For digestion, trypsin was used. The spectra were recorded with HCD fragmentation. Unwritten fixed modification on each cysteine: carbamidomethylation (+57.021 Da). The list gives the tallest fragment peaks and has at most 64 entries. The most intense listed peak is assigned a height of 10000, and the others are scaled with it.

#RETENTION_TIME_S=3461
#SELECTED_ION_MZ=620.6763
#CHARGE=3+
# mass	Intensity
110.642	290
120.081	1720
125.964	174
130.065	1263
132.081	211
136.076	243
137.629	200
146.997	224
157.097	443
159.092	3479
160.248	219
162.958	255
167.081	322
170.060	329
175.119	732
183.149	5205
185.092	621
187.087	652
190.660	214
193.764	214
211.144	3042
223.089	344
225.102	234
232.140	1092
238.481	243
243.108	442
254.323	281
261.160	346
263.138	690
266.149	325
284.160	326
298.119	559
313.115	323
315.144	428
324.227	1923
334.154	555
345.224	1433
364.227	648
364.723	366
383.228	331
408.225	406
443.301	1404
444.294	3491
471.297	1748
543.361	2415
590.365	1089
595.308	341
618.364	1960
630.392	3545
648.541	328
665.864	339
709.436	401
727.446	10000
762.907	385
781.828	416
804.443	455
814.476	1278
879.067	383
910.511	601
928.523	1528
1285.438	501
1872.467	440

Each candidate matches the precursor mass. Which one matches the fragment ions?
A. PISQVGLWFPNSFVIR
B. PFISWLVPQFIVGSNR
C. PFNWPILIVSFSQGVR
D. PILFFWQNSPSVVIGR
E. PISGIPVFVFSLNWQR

Candidate D, PILFFWQNSPSVVIGR. The number of matched b and y ions is 2 for A, 1 for B, 1 for C, 15 for D and 2 for E.

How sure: 99%
Assigned peaks: 727.446 (y7) | 183.149 (a2) | 630.392 (y6) | 444.294 (y4) | 159.092 (immonium W) | 211.144 (b2) | 543.361 (y5) | 618.364 (b5) | 324.227 (b3) | 471.297 (b4) | 120.081 (immonium F) | 928.523 (y9) | 345.224 (y3) | 443.301 (a4) | 814.476 (y8) | 232.140 (y2) | 175.119 (y1) | 364.227 (y7++) | 185.092 (int SP) | 910.511 (y9-H2O) | 334.154 (int FW) | 804.443 (b6) | 157.097 (int SP-CO) | 243.108 (int QN) | 315.144 (int WQ) | 408.225 (int LFF) | 709.436 (y7-H2O) | 261.160 (int LF) | 383.228 (int PSVV) | 284.160 (int PSV) | 266.149 (int PSV-H2O) | 167.081 (int SP-H2O)